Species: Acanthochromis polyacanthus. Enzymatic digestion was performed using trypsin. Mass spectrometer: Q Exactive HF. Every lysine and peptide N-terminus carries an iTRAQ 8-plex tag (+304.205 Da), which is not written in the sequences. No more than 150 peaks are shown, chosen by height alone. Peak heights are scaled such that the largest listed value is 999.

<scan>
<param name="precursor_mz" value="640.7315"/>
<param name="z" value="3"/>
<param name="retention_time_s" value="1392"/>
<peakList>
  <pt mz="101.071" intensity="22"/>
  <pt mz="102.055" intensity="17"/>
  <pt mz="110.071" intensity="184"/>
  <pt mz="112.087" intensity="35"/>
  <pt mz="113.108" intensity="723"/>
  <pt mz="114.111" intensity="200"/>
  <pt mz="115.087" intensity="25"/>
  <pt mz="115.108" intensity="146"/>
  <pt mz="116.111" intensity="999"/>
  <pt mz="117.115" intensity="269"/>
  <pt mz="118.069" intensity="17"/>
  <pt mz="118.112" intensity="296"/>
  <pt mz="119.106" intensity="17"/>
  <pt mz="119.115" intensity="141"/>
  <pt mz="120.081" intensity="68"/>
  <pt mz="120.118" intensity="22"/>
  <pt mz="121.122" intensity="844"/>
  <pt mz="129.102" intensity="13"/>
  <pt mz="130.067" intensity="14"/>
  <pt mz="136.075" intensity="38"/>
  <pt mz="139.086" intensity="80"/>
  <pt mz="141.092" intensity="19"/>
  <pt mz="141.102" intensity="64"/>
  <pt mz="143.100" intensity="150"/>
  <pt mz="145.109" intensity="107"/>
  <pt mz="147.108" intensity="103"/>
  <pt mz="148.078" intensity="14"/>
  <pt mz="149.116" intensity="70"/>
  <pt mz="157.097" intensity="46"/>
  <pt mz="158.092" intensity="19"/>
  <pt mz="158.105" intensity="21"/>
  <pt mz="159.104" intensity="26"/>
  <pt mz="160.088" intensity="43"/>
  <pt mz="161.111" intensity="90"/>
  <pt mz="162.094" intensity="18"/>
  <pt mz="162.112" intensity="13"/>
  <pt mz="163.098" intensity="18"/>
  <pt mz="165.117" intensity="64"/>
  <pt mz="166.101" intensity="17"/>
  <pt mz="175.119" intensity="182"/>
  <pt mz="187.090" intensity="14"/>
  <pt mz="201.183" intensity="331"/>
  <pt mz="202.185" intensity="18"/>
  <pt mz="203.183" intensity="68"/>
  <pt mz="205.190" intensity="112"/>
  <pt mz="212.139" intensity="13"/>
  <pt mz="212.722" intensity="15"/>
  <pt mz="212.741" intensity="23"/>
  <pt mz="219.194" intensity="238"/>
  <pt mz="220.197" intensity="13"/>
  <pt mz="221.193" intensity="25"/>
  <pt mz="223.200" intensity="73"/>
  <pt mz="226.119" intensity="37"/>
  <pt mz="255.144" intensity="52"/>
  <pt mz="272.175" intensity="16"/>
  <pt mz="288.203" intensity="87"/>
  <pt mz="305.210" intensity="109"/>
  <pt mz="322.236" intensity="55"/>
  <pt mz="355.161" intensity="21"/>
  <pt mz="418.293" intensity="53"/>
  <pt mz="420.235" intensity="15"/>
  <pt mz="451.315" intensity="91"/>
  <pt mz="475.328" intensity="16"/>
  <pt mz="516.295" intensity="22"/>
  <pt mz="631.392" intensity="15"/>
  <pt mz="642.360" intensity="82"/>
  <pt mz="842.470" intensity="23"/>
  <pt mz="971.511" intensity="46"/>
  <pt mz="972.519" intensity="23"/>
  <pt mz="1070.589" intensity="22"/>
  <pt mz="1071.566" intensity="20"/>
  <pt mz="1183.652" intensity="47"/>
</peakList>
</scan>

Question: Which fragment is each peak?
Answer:
101.071: imm Q
102.055: imm E
112.087: imm R-NH3
113.108: tag reporter
114.111: tag reporter
115.108: tag reporter
116.111: tag reporter
117.115: tag reporter
118.112: tag reporter
119.106: tag reporter
119.115: tag reporter
120.118: tag reporter
121.122: tag reporter
158.092: y1-NH3
175.119: y1
288.203: y2
305.210: tag ion
475.328: b3++
631.392: b6-NH3++
642.360: y5
842.470: y7
971.511: y8
972.519: y8 13C
1070.589: y9
1183.652: y10

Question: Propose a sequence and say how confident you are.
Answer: KLVESLPQEIR
Estimated confidence: 99%
Close rivals: none

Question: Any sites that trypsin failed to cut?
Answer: 1 missed, following K1.

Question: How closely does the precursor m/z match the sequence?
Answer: Theoretical m/z 640.7294; mass error +3.2 ppm.

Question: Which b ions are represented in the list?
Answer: b3.

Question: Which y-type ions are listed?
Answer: y1, y2, y5, y7, y8, y9 and y10.